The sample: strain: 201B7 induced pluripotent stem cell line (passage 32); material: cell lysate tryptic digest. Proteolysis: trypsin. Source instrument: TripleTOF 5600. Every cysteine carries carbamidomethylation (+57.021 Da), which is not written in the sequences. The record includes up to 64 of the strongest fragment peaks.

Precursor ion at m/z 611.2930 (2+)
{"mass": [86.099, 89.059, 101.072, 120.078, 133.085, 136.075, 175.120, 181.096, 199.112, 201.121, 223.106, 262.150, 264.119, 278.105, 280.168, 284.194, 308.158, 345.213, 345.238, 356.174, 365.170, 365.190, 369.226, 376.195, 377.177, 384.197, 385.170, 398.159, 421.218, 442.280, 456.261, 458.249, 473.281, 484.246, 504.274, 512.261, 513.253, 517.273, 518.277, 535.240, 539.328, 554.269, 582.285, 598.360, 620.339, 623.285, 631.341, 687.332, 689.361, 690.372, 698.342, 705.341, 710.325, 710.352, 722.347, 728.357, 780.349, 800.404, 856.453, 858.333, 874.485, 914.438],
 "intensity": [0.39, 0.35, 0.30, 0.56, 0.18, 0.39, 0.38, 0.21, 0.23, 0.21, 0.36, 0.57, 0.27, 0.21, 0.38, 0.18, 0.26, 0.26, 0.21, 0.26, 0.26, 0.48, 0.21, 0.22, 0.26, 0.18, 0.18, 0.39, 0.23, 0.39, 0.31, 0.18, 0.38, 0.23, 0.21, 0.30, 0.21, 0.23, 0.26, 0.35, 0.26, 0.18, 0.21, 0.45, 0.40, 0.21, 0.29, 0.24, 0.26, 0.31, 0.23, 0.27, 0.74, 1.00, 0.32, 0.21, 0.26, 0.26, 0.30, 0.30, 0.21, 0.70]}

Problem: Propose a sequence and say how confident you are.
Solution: [Gln->pyro-Glu]-QPVGFVSFDSR (prob. 99%)

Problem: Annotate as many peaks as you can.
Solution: 710.352 is y6; 914.438 is y8; 262.150 is y2; 120.078 is imm. F; 175.120 is y1; 280.168 is a3; 101.072 is imm. Q; 308.158 is b3; 377.177 is y3; 698.342 is b7; 181.096 is a2